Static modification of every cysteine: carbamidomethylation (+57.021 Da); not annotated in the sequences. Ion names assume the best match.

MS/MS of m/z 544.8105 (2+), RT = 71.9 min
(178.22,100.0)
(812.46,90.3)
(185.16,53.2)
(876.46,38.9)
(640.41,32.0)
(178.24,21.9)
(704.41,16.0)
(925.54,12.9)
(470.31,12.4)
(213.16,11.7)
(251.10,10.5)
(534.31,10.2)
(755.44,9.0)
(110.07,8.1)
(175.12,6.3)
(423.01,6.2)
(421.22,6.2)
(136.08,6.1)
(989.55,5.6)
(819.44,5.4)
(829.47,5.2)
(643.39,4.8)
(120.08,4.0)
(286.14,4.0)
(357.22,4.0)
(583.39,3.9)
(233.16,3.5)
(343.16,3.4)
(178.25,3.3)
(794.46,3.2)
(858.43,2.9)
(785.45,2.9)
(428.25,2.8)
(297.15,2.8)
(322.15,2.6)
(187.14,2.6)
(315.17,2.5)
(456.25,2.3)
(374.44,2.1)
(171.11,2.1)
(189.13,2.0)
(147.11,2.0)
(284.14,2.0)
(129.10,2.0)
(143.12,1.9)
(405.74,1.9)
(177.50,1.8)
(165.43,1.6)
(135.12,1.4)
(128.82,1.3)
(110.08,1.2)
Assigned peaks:
175.12,y1 +R
322.15,y2 +M(+15.99)
421.22,y3 +V
534.31,y4 +L
704.41,y6 +GL
819.44,y7 +D
876.46,y8 +G
989.55,y9 +L
213.16,b2 +VL
357.22,y3-CH4SO
470.31,y4-CH4SO
583.39,y5-CH4SO
640.41,y6-CH4SO
755.44,y7-CH4SO
812.46,y8-CH4SO
925.54,y9-CH4SO
185.16,a2
286.14,internal-LGD
343.16,internal-LGDG
Proposed sequence: VLGDGLLVM(+15.99)R
Confidence: very strong, 99%
Modified residues: oxidation on M9
Bonds covered: 8 of 9
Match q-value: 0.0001
Residues whose order the peaks leave open: G5-L6

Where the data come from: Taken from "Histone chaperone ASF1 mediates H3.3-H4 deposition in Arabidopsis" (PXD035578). Sample from Arabidopsis thaliana. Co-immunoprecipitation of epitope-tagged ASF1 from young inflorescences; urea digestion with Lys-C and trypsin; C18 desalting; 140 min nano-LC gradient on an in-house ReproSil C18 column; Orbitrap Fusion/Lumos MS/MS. The sample: strain: Col-0; method: IP-MS, 140 min gradient, Orbitrap. Proteolysis: trypsin. Fragmentation was carried out by HCD.